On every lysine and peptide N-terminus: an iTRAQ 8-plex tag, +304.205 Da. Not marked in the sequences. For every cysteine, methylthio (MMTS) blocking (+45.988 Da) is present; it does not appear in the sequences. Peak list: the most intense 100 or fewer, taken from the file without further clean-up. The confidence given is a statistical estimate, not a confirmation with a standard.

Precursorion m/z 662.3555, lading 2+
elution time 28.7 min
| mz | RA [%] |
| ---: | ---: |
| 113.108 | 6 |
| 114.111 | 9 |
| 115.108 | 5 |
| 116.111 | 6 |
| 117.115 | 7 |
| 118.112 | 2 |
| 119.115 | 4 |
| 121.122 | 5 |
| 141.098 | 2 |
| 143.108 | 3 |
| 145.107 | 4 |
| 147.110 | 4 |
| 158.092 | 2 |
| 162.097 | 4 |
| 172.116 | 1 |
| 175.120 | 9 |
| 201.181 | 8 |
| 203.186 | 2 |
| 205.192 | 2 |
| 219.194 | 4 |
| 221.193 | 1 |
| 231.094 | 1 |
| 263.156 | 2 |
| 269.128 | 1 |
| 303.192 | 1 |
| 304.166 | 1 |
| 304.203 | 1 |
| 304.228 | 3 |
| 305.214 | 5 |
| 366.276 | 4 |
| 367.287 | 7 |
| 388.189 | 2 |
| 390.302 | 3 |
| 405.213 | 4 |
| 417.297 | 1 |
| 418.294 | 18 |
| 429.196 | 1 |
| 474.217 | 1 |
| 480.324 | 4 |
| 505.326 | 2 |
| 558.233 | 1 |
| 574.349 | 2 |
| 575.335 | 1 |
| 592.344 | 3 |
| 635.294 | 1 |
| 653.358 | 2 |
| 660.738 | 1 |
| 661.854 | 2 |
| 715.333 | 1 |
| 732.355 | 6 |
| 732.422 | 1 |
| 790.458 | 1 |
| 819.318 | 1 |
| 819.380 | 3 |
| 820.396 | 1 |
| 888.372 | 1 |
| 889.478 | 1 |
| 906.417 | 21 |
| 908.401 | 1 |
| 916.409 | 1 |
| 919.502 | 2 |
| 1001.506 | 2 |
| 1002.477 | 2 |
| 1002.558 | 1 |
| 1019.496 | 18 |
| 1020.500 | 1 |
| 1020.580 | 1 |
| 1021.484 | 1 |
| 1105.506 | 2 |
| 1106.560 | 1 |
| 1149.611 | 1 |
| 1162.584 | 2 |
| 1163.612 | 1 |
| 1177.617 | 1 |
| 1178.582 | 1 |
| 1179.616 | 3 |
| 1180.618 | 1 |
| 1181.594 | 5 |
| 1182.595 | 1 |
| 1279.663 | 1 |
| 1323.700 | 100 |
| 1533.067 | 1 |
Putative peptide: ISSPTETER (confidence 99%)
Modifications: only the fixed ones | Molecular formula: C48[13C]7H94N15[15N]O21 | Theoretical neutral mass: 1322.6985 Da | Precursor mass error: -1.5 ppm | Share of listed intensity explained: 66% | Bonds covered: 8 of 8 | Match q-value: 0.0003 | Source protein: Protein S100-A11 (S100A11, P31949) | Species: Homo sapiens | Precursor neutral mass: 1322.696 Da
Labelled peaks: 113.108: tag reporter; 114.111: tag reporter; 115.108: tag reporter; 116.111: tag reporter; 117.115: tag reporter; 118.112: tag reporter; 119.115: tag reporter; 121.122: tag reporter; 158.092: y1-NH3; 175.120: y1; 304.166: y2; 305.214: cleaved tag; 388.189: y3-NH3; 390.302: a1; 405.213: y3; 418.294: b1; 429.196: internal PTET; 505.326: b2; 574.349: b3-H2O; 635.294: y5; 653.358: p-H2O^2; 715.333: y6-NH3; 732.355: y6; 790.458: b5; 819.380: y7; 906.417: y8; 919.502: b6; 1002.558: b7-H2O; 1149.611: b8; 1323.700: p

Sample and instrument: The sample analysed here came from Homo sapiens. Experimental condition: strain: Calu-3; material: cells. Digestion enzyme: trypsin. Data acquired on TripleTOF 5600.